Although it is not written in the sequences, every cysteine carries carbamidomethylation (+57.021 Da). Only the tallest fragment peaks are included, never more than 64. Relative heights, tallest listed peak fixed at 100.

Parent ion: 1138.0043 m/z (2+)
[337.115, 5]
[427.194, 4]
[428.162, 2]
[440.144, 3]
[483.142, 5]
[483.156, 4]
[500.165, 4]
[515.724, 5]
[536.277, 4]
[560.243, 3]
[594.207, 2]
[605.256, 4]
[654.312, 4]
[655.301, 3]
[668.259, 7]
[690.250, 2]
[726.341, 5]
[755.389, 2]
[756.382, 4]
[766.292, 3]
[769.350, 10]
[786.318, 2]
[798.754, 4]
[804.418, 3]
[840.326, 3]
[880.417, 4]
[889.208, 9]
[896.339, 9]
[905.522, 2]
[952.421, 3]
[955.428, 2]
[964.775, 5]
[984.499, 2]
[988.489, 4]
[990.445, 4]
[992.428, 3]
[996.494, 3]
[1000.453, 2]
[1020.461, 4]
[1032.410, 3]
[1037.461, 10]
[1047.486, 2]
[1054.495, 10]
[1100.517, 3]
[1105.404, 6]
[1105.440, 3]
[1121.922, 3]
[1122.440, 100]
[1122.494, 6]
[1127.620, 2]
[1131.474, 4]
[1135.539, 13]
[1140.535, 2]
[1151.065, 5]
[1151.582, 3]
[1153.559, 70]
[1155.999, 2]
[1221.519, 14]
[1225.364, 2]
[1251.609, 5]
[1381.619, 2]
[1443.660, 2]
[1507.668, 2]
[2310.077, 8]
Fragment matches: y3 = 337.115, PSQN internal = 427.194, y4-NH3 = 483.156, b6 = 655.301, y6 = 668.259, b7 = 769.350, b8 = 955.428, b9-NH3 = 1037.461, b9 = 1054.495, y12-NH3 = 1105.440, y12 = 1122.440, b10-H2O = 1135.539, b10 = 1153.559, y13 = 1221.519
Best match: DPSQNINWVVPEGGGGPAYNGM[+15.9949] (prob. 90%)
Formula: C98H143N27O34S
Mass error: -3.1 ppm
Matched intensity: 59%
Backbone bonds with an ion: 7 of 21
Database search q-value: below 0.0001
From protein: Electron transfer flavoprotein-ubiquinone oxidoreductase, mitochondrial (ETFDH, Q2KIG0)
Position in protein: 596-617
Species: Bos taurus
Measured neutral mass: 2273.994 Da
Residues whose order the peaks leave open: D1-I6, P11-G16, P17-Y19, N20-M22

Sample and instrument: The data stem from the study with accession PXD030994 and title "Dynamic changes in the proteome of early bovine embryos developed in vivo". The sample originates from Bos taurus. Experimental condition: strain: Holstein (donor dams); material: pooled embryos; setting: developed in vivo; time: blastocyst. Protein cleavage by trypsin. Acquisition instrument: timsTOF Pro.